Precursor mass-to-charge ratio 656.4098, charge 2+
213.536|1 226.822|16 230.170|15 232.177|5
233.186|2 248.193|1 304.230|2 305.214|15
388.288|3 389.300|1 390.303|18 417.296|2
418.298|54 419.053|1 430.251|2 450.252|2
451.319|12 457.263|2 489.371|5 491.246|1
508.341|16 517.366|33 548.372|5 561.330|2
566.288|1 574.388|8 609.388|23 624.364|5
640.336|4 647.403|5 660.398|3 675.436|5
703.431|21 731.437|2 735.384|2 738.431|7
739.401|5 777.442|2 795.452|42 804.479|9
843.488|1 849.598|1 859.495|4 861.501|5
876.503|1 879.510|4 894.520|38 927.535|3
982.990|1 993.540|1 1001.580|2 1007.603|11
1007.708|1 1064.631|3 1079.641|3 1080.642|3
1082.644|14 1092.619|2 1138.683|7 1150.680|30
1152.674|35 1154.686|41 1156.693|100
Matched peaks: y1 +K[TMTpro] at 451.319, y2 +G at 508.341, y3 +T at 609.388, y4 +E at 738.431, y5 +G at 795.452, y6 +V at 894.520, b1 +[TMTpro]-L at 418.298, b2 +V at 517.366, b3 +G at 574.388, b4 +E at 703.431, b5 +T at 804.479, b6 +G at 861.501, y5-H2O at 777.442, y6-H2O at 876.503, b6-H2O at 843.488, a1 at 390.303, a2 at 489.371, a4 at 675.436, precursor-H2O^2 at 647.403, intact tag at 305.214
Likeliest peptide: [TMTpro]-LVGETGK[TMTpro]
Match confidence: very high, 99%
Could also be: none close
Formula: C46[13C]14H104N10[15N]4O17; Calculated mass: 1310.8055 Da; Explained intensity: 48%; Cleavages seen: 6 of 6; Order taken from the database: none

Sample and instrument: Protease: trypsin. For these measurements the instrument was Orbitrap Fusion Lumos.